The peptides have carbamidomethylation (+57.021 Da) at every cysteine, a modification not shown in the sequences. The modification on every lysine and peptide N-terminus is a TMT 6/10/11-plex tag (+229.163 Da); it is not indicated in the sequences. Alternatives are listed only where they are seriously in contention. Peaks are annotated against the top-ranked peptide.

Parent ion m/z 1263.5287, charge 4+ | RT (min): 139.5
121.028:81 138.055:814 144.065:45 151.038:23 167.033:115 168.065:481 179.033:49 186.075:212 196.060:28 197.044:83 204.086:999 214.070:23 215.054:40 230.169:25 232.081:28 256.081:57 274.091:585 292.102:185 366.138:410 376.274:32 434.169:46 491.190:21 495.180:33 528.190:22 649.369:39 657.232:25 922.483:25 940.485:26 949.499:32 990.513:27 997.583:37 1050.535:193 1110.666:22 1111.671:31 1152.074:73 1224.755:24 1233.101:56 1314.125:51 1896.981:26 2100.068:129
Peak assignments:
ion	m/z
y1+	376.274
y4+	649.369
y6+	922.483
HexNAc fragment	138.055
HexNAc fragment	144.065
HexNAc-2H2O	168.065
HexNAc-H2O	186.075
HexNAc	204.086
NeuAc-H2O	274.091
NeuAc	292.102
HexHexNAc	366.138
Hex2HexNAc	528.190
HexHexNAcNeuAc	657.232
Y1++	1050.535
Y2++	1152.074
Y3++	1233.101
Y4++	1314.125
Y0+	1896.981
Y1+	2100.068
cleaved tag	230.169
Peptide: N[Glycan:HexNAc5Hex6NeuAc4]SSLCALCIGSEK selected as M+2 [probable]
Calculated monoisotopic mass: 5048.0805 Da
Precursor neutral mass: 5050.086 Da (M+2 peak)

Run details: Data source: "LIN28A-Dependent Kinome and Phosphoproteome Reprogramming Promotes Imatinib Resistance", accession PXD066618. The sample originates from Homo sapiens. Protein cleavage by trypsin. The peptide ions were fragmented by HCD; the mass spectrometer was Q Exactive Plus.